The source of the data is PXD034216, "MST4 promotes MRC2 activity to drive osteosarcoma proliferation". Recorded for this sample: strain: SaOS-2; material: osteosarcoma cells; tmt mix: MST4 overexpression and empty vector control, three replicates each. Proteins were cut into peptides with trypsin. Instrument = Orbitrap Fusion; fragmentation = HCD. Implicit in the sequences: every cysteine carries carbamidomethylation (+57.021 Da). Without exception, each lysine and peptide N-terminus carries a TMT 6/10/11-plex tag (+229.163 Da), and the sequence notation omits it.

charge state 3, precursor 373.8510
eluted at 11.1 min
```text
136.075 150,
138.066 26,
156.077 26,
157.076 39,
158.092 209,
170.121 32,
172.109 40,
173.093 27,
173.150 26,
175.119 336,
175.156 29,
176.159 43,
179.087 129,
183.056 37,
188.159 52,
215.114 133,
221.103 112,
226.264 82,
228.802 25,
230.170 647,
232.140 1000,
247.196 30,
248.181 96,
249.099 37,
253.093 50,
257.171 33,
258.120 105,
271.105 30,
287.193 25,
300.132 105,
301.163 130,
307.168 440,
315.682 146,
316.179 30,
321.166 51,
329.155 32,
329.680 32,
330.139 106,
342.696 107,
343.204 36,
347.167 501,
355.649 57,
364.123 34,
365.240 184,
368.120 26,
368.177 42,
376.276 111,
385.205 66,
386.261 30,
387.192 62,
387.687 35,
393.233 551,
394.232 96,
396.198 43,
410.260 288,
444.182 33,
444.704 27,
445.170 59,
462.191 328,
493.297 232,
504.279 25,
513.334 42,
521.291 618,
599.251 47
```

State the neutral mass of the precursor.
Applying (m/z − 1.00728) × 3 yields 1118.531 Da.

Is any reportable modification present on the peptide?
Nope.

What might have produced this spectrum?
YQHDDGR
ID confidence: 0.99

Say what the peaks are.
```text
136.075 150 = immonium Y,
138.066 26 = unassigned,
156.077 26 = unassigned,
157.076 39 = unassigned,
158.092 209 = y1-NH3,
170.121 32 = unassigned,
172.109 40 = unassigned,
173.093 27 = unassigned,
173.150 26 = unassigned,
175.119 336 = y1,
175.156 29 = unassigned,
176.159 43 = unassigned,
179.087 129 = unassigned,
183.056 37 = unassigned,
188.159 52 = unassigned,
215.114 133 = y2-NH3,
221.103 112 = unassigned,
226.264 82 = unassigned,
228.802 25 = unassigned,
230.170 647 = tag ion,
232.140 1000 = y2,
247.196 30 = unassigned,
248.181 96 = unassigned,
249.099 37 = unassigned,
253.093 50 = HD internal,
257.171 33 = unassigned,
258.120 105 = unassigned,
271.105 30 = unassigned,
287.193 25 = unassigned,
300.132 105 = y5²⁺,
301.163 130 = unassigned,
307.168 440 = unassigned,
315.682 146 = unassigned,
316.179 30 = unassigned,
321.166 51 = b3-NH3²⁺,
329.155 32 = y3-H2O,
329.680 32 = b3²⁺,
330.139 106 = y3-NH3,
342.696 107 = unassigned,
343.204 36 = unassigned,
347.167 501 = y3,
355.649 57 = y6-NH3²⁺,
364.123 34 = unassigned,
365.240 184 = a1,
368.120 26 = HDD internal,
368.177 42 = precursor-NH3³⁺,
376.276 111 = unassigned,
385.205 66 = unassigned,
386.261 30 = unassigned,
387.192 62 = b4²⁺,
387.687 35 = unassigned,
393.233 551 = b1,
394.232 96 = unassigned,
396.198 43 = unassigned,
410.260 288 = unassigned,
444.182 33 = y4-H2O,
444.704 27 = b5²⁺,
445.170 59 = y4-NH3,
462.191 328 = y4,
493.297 232 = a2,
504.279 25 = unassigned,
513.334 42 = unassigned,
521.291 618 = b2,
599.251 47 = y5
```

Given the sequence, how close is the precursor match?
Against the calculated m/z of 373.8509, the error is +0.4 ppm.

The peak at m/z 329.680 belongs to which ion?
The ion b3²⁺ gives the peak at m/z 329.680; it corresponds to the first 3 residues (YQH), charge 2+.

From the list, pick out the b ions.
b1, b2, b3, b4 and b5.

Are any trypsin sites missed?
No site was missed.